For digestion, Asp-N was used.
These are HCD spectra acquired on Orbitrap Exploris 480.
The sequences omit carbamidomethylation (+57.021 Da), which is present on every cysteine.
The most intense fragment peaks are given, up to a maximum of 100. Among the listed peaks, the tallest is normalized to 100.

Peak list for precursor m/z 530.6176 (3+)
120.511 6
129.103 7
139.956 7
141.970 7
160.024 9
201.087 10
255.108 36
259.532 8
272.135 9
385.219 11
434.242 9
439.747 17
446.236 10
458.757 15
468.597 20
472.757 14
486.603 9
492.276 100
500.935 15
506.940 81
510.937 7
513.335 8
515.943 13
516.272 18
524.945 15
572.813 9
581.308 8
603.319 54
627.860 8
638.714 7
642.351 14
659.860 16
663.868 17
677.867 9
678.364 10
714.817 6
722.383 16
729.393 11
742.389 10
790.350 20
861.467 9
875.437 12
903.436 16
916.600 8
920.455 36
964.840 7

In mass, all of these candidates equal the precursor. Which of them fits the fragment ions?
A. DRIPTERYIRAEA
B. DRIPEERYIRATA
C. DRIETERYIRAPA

DRIPTERYIRAEA, listed as A.

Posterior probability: 99%
Fragment assignments: {"446.236": "y4", "722.383": "y6", "439.747": "y7^2", "603.319": "y10^2", "659.860": "y11^2", "492.276": "y12^3", "272.135": "b2", "385.219": "b3", "516.272": "b8^2", "572.813": "b9^2", "201.087": "y2-H2O", "861.467": "y7-NH3", "729.393": "y12-NH3^2", "255.108": "b2-NH3", "642.351": "b10-NH3^2", "677.867": "b11-NH3^2", "742.389": "b12-NH3^2", "524.945": "p-NH3^3", "678.364": "b11-NH3^2 M+1"}